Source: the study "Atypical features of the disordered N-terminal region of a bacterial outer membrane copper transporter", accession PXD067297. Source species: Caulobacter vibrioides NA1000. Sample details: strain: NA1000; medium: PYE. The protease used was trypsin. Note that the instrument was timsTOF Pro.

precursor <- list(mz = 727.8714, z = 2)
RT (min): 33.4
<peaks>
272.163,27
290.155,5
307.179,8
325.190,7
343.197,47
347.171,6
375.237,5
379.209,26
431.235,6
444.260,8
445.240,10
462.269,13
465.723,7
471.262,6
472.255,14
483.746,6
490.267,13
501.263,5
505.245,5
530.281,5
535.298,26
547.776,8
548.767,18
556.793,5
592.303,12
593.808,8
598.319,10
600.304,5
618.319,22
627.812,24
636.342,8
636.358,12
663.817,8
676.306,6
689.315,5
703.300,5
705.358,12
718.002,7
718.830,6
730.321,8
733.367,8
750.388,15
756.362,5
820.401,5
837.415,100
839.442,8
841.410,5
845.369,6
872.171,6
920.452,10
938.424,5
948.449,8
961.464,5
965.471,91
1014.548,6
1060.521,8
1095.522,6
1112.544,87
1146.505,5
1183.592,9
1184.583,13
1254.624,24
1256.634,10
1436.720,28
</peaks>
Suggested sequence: SLAAFQSNTGVGFR
Confidence: 99%
Modifications: none
Elemental formula: C64H99N19O20
Mass error: -2.1 ppm
Matched intensity: 69%
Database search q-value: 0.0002
Precursor neutral mass: 1453.728 Da
Labelled peaks: 379.209 is y3, 535.298 is y5, 636.342 is y6, 750.388 is y7, 837.415 is y8, 965.471 is y9, 1112.544 is y10, 1183.592 is y11, 592.303 is y11++, 1254.624 is y12, 627.812 is y12++, 272.163 is b3, 343.197 is b4, 490.267 is b5, 618.319 is b6, 705.358 is b7, 920.452 is b9, 733.367 is y7-NH3, 820.401 is y8-NH3, 948.449 is y9-NH3, 1095.522 is y10-NH3, 547.776 is y10-H2O++, 325.190 is b4-H2O, 472.255 is b5-H2O, 600.304 is b6-H2O, 462.269 is a5, 347.171 is internal AFQ